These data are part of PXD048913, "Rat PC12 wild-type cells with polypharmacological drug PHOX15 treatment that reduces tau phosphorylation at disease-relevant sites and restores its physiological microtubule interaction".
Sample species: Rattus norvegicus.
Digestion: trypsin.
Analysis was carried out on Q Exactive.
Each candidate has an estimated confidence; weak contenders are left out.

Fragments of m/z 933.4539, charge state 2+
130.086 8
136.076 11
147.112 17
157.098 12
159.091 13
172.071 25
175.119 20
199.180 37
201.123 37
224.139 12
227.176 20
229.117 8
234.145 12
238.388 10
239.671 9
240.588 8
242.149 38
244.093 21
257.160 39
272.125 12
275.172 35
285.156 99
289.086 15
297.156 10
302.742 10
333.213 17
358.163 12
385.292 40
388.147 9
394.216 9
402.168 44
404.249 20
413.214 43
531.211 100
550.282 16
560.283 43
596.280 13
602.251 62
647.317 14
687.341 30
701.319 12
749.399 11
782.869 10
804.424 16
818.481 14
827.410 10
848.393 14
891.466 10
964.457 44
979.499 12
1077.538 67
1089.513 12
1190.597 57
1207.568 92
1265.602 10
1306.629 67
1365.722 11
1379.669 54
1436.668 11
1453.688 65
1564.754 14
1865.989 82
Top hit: [+43.0058]-GAIQFVTQYQHSSTQK, probability 90%
Modifications: carbamylation on the N-terminus | Formula: C81H124N24O27 | Monoisotopic mass: 1864.9068 Da | Error: -7.2 ppm | Bonds covered: 9 of 15 | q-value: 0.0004 | Protein: Protein transport protein SEC23 (Sec23b, A0A8I5ZKS5) | Residues the ladder does not order: G1-A2, T7-Q10, S12-T14
What each peak is:
ion	m/z
y1-NH3	130.086
imm Y	136.076
y1	147.112
b2	172.071
a3	257.160
y2	275.172
b3	285.156
b4	413.214
y5	550.282
b5	560.283
y6	687.341
y13-NH3++	782.869
y10	1207.568
y11	1306.629
y12-NH3	1436.668
y12	1453.688
y13-NH3	1564.754